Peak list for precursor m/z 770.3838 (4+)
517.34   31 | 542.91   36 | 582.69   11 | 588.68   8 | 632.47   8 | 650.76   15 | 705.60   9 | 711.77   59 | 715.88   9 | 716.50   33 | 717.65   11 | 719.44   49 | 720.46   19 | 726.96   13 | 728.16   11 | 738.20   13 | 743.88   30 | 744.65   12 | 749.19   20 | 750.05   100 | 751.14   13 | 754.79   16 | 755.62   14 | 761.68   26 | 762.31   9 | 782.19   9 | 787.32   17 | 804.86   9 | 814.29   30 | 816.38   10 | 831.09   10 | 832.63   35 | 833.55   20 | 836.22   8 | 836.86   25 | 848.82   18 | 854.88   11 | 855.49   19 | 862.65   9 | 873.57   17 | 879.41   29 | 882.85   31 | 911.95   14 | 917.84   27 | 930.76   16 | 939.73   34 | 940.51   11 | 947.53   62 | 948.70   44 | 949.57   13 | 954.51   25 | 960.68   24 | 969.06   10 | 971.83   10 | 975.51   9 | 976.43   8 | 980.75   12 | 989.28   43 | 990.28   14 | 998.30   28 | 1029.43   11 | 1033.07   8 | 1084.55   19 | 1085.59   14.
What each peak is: 517.34 -> y4; 632.47 -> y5; 719.44 -> y6; 832.63 -> y7; 947.53 -> y8; 1084.55 -> y9; 814.29 -> y15++; 882.85 -> y16++; 975.51 -> y18++; 726.96 -> b13++; 862.65 -> b16++; 720.46 -> y6 13C; 833.55 -> y7 13C; 1085.59 -> y9 13C
Rank 1: SLQDKLENSNGEHTAVATVHDISDTIQR (prob. 99%)
Modified residues: none
Protein: ATP-dependent Clp protease ATP-binding subunit ClpL (clpL, Q99R88)
Location: 367-394
Species: Staphylococcus aureus
Observed mass: 3077.506 Da

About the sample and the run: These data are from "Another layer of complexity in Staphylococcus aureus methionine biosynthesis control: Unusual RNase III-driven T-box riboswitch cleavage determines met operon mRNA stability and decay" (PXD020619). Sampled organism(s): Staphylococcus aureus subsp. aureus str. Newman. Recorded for this sample: strain: Newman; material: cells; medium: chemically defined medium without methionine; treatment: methionine addition after methionine deprivation; dose: 10 mM methionine; time: 240 min after methionine addition; method: Orbitrap Elite, label-free. Proteins were cut into peptides with trypsin. The fragmentation method was CID. Fragment masses are of low resolution, good to about 0.5 m/z.